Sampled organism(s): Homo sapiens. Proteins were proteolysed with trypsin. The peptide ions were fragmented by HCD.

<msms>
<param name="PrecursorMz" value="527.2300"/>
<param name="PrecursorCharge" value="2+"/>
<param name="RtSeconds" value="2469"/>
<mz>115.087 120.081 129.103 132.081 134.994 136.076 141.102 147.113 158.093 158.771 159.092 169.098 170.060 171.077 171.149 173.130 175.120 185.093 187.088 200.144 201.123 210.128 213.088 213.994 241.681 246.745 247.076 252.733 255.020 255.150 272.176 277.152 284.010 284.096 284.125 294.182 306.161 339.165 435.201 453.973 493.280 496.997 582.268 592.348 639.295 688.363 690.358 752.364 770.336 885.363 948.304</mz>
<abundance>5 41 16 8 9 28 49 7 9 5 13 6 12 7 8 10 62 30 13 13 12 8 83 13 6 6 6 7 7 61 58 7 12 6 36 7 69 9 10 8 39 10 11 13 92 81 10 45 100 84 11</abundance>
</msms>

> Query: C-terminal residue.
Arginine, symbol R.

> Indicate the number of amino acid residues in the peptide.
9 amino acid residues.

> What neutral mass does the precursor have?
1052.445 Da, from (m/z − 1.00728) × 2.

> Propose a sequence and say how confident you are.
APDMGFEMR
Certainty: 99%

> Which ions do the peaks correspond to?
imm. F 120.081 | a2 141.102 | y1-NH3 158.093 | b2 169.098 | y1 175.120 | internal PD-CO 185.093 | internal PD 213.088 | internal DM 247.076 | b3 284.125 | y2 306.161 | y3 435.201 | y4 582.268 | y5 639.295 | y6 770.336 | y7 885.363

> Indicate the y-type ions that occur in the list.
y1, y2, y3, y4, y5, y6 and y7.

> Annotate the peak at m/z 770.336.
The m/z 770.336 peak is y6, meaning the last 6 residues (MGFEMR), charge 1+.

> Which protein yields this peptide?
Zinc finger and SCAN domain-containing protein 20 (ZSCAN20, P17040), residues 621 to 629.

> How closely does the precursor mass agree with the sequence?
Error in ppm: +3.3 (calculated m/z 527.2282).